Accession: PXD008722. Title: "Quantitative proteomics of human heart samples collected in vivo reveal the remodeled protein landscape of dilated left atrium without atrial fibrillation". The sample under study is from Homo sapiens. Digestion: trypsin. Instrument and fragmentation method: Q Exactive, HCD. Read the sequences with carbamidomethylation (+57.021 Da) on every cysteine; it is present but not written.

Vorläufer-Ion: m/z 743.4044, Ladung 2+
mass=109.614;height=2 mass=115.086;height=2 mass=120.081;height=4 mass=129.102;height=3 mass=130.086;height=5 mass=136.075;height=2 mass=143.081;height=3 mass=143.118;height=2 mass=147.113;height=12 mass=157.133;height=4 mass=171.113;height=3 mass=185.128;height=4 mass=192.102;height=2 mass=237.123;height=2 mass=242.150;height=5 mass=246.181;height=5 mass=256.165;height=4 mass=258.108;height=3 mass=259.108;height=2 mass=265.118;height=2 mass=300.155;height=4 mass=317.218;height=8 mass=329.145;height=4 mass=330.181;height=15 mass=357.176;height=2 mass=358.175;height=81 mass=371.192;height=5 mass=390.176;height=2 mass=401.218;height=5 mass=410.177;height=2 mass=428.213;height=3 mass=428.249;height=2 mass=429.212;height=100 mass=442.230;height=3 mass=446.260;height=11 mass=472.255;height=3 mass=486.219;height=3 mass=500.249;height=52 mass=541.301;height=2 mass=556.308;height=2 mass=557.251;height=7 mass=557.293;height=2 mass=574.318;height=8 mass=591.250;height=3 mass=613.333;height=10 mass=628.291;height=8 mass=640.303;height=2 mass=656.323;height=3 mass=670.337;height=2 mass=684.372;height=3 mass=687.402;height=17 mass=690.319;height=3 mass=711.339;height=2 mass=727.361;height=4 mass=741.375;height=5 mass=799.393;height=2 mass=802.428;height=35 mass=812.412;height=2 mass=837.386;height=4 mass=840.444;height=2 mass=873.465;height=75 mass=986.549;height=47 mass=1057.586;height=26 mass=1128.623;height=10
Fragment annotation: 147.11 = y1; 246.18 = y2; 317.22 = y3; 446.26 = y4; 574.32 = y5; 687.40 = y6; 802.43 = y7; 873.47 = y8; 986.55 = y9; 1057.59 = y10; 1128.62 = y11; 259.11 = b2; 358.18 = b3; 429.21 = b4; 500.25 = b5; 613.33 = b6; 684.37 = b7; 799.39 = b8; 129.10 = y1-H2O; 130.09 = y1-NH3; 428.25 = y4-H2O; 556.31 = y5-H2O; 557.29 = y5-NH3; 330.18 = a3; 401.22 = a4; 472.26 = a5; 115.09 = int AA-CO; 143.08 = int AA; 143.12 = int VA-CO; 157.13 = int AL-CO; 171.11 = int VA; 185.13 = int AL; 242.15 = int LQ; 256.17 = int AAL; 258.11 = int QE; 300.16 = int LAD; 329.15 = int QEA; 357.18 = int DLQ; 371.19 = int LQE; 428.21 = int ADLQ; 442.23 = int LQEA; 486.22 = int DLQE; 120.08 = Imm-F
Plausible peptides:
1. (pyro)-QFVAALADLQEAVK	very high, 99%
Mods: cyclisation to pyroglutamate on the N-terminus
Explained intensity: 90%
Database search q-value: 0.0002
Organism: Homo sapiens
Looks chimeric with: YTPSGQAGAAASESLFVSNHAY/3 at m/z 743.35, with 265.12 = b2; 390.18 = y3; 591.25 = y5; 690.32 = y6; 837.39 = y7